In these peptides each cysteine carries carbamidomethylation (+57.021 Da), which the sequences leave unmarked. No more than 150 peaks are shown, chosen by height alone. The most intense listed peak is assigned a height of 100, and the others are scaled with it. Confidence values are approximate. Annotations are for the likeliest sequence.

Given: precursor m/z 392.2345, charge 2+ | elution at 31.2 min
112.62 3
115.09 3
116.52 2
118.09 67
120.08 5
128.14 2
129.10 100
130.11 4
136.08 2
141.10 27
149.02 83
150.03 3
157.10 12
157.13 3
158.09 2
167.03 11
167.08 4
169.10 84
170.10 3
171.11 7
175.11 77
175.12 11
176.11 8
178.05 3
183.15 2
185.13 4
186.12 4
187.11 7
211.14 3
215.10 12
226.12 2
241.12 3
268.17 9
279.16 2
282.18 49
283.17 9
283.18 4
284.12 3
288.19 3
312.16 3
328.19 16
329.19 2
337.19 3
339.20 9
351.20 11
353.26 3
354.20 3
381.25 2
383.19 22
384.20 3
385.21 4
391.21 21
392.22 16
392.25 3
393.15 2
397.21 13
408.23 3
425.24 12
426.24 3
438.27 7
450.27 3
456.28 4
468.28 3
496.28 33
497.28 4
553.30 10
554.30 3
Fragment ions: 118.09 y1, 157.10 y2-H2O, 175.11 y2, 176.11 y2 isotope, 187.11 a2, 215.10 b2, 282.18 int. IPA, 283.18 int. IPA isotope, 288.19 y3, 328.19 b3, 329.19 b3 isotope, 339.20 int. PALG, 397.21 int. DIPA, 425.24 b4, 426.24 b4 isotope, 456.28 y5, 468.28 a5, 496.28 b5, 497.28 b5 isotope
Peptide call: VDIPALGV
Confidence: 99%
Intensity explained: 39%
Bond coverage: 6 of 7
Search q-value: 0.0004
Species: Homo sapiens
Observed mass: 782.454 Da
Specificity: one end was not made by the enzyme
Order not shown by the fragments: V1-D2

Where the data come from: Origin (species): Homo sapiens. Experimental condition: material: sputum. The protease here was trypsin. MS instrument: Q Exactive HF.